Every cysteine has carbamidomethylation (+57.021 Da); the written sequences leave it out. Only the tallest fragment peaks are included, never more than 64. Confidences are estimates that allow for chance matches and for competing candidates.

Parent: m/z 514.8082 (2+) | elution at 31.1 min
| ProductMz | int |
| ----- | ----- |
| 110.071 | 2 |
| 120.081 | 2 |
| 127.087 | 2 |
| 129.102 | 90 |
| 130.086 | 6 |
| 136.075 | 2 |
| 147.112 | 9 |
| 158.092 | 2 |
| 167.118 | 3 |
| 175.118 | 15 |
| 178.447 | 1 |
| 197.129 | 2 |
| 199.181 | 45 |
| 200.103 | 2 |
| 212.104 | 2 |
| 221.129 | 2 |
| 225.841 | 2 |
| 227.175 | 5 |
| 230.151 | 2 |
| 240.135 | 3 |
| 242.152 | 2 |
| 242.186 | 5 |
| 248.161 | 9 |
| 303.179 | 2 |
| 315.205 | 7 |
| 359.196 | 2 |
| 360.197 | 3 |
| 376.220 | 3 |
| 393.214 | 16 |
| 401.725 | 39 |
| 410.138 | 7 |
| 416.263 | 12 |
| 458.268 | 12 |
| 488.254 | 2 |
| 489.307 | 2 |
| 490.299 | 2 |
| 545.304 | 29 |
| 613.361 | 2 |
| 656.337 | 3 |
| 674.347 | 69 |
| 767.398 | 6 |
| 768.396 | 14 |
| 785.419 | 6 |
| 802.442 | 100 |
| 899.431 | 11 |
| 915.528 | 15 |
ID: IIKEELQR 99%
Modified residues: none; Elemental formula: C45H81N13O14; Theoretical neutral mass: 1027.6026 Da; Mass error: -0.7 ppm; Matched intensity: 66%; Bond coverage: 7 of 7
Assigned peaks: 802.442 is y6, 674.347 is y5, 199.181 is a2, 401.725 is y6++, 545.304 is y4, 393.214 is y6-NH3++, 915.528 is y7, 175.118 is y1, 458.268 is y7++, 416.263 is y3, 785.419 is y6-NH3, 227.175 is b2, 242.186 is IK internal, 656.337 is y5-H2O, 303.179 is y2, 158.092 is y1-NH3, 242.152 is LQ internal, 613.361 is b5

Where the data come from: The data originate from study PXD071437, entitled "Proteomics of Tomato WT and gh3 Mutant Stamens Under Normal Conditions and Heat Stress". The origin of the sample is Solanum lycopersicum. Digestion protease: trypsin. The peptides were measured on Q Exactive.